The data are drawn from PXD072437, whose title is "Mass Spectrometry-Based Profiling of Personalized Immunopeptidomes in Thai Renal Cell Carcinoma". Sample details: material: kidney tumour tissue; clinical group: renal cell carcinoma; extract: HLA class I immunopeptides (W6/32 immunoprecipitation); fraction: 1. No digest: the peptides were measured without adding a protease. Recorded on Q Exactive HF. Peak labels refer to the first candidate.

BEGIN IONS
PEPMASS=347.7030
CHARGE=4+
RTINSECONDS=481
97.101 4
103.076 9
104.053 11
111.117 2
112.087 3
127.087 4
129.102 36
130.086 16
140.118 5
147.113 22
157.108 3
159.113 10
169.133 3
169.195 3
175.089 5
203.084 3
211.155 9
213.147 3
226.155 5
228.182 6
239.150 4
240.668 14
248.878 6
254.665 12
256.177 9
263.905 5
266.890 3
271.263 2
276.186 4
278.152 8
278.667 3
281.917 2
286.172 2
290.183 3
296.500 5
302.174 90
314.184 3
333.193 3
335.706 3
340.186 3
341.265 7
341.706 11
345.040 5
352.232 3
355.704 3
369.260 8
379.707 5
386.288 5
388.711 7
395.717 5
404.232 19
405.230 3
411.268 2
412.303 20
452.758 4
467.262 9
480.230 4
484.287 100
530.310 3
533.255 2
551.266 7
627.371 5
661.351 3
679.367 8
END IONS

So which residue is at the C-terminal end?
The residue is lysine (K).

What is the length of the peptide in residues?
A total of 12 residues.

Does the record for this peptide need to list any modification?
None.

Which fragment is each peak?
104.053 is immonium M, 112.087 is immonium R-17, 129.102 is y1-18, 130.086 is y1-17, 147.113 is y1, 175.089 is int. AM-28, 203.084 is int. AM, 226.155 is int. PK, 228.182 is a2, 239.150 is b2-17, 256.177 is b2, 278.152 is y2, 302.174 is y8(3+), 340.186 is y6(2+), 341.265 is a3, 352.232 is b3-17, 369.260 is b3, 395.717 is y7-17(2+), 404.232 is y7(2+), 452.758 is y8(2+), 467.262 is b4-17, 480.230 is y4, 484.287 is b4, 551.266 is y5, 679.367 is y6

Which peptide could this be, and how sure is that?
RVIDPKKAMAMK, probability 99%

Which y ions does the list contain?
y1, y2, y4, y5, y6, y7 and y8.